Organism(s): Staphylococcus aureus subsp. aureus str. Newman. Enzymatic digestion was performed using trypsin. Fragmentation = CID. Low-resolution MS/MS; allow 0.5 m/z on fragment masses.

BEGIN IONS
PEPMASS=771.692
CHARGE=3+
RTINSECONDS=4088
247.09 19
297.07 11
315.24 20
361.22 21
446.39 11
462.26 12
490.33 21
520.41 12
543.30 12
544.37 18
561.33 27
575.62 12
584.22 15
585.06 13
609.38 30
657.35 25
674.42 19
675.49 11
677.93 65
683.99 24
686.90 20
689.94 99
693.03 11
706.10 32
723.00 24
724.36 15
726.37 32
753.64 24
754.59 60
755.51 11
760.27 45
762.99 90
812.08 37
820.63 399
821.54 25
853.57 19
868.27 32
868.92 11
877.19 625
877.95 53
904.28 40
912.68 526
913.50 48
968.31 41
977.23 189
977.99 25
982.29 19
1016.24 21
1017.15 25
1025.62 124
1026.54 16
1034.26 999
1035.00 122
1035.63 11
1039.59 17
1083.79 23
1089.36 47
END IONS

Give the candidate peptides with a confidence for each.
FVNEALDNNEQSVEDYKNGK [99%]

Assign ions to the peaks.
y5: 609.38
y13++: 762.99
y14++: 820.63
y15++: 877.19
y16++: 912.68
y17++: 977.23
y18++: 1034.26
y18+++: 689.94
b3: 361.22
b4: 490.33
b5: 561.33
b6-NH3: 657.35

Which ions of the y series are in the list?
y5, y13, y14, y15, y16, y17 and y18.

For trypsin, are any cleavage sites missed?
1 altogether: after K17.

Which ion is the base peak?
m/z 1034.26 is due to y18++, that is, the last 18 residues (NEALDNNEQSVEDYKNGK), charge 2+.

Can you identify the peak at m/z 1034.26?
The ion y18++ gives the peak at m/z 1034.26; it corresponds to the last 18 residues (NEALDNNEQSVEDYKNGK), charge 2+.